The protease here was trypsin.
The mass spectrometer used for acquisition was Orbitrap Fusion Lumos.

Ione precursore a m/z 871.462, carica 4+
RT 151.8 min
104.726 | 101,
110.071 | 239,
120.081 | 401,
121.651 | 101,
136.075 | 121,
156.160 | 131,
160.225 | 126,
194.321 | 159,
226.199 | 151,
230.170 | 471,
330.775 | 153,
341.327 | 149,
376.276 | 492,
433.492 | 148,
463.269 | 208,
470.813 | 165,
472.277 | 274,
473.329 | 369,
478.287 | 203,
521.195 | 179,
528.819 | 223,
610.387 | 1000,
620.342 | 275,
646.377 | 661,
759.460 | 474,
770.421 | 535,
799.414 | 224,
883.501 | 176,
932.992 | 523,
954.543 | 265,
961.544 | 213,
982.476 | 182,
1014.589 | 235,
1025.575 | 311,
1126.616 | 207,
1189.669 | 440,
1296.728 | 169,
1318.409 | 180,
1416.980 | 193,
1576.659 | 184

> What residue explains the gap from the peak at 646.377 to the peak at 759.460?
Between the peaks lies a gap of 113.083, matching leucine or isoleucine (L/I), for which the residue mass is 113.084.

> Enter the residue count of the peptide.
The peptide has 29 residues.

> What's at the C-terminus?
Residue: lysine (K).

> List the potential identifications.
- (tmt)-TFPALTTLDLSDNPGLGEDGLTAALC(cam)PHK(tmt) (confidence 0.98)

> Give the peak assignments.
y(1) at 376.28 | y(3) at 610.39 | y(4) at 770.42 | y(5) at 883.50 | y(6) at 954.54 | y(7) at 1025.58 | y(8) at 1126.62 | y(10) at 1296.73 | y(13)^2 at 799.41 | y(16)^2 at 932.99 | b(2) at 478.29 | b(4) at 646.38 | b(5) at 759.46 | b(9) at 1189.67 | imm(H) at 110.07 | imm(F) at 120.08 | tag ion at 230.17

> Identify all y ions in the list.
y1, y3, y4, y5, y6, y7, y8, y10, y13 and y16.

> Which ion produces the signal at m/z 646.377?
The ion b(4) gives the peak at m/z 646.377; it corresponds to the first 4 residues (TFPA), charge 1+.

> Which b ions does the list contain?
b2, b4, b5 and b9.